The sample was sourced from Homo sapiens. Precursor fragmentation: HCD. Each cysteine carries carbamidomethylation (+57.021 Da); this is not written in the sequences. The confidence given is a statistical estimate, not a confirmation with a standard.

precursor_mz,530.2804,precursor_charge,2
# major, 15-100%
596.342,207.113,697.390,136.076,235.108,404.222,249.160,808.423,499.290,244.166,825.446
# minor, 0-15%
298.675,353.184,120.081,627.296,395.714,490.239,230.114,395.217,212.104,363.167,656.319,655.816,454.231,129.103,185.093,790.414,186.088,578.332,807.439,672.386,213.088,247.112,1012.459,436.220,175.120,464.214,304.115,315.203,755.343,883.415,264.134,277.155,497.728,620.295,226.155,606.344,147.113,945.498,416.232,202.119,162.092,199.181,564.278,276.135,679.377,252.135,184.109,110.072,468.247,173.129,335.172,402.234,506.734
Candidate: SFQTPPSAPK 0.99
Explained intensity: 68%
Bonds covered: 8 of 9
Protein's organism: Homo sapiens
Order not fixed by the main ion series: S1-F2
Fragment assignments:
mz,ion
147.11,y1
244.17,y2
315.20,y3
402.23,y4
499.29,y5
596.34,y6
298.68,y6^2+
697.39,y7
825.45,y8
235.11,b2
363.17,b3
464.21,b4
129.10,y1-H2O
226.16,y2-H2O
578.33,y6-H2O
679.38,y7-H2O
807.44,y8-H2O
808.42,y8-NH3
404.22,y8-H2O^2+
207.11,a2
335.17,a3
436.22,a4
185.09,internal-PS
202.12,internal-QT-CO
212.10,internal-QT-H2O
230.11,internal-QT
276.14,internal-FQ
353.18,internal-PPSA
120.08,immonium F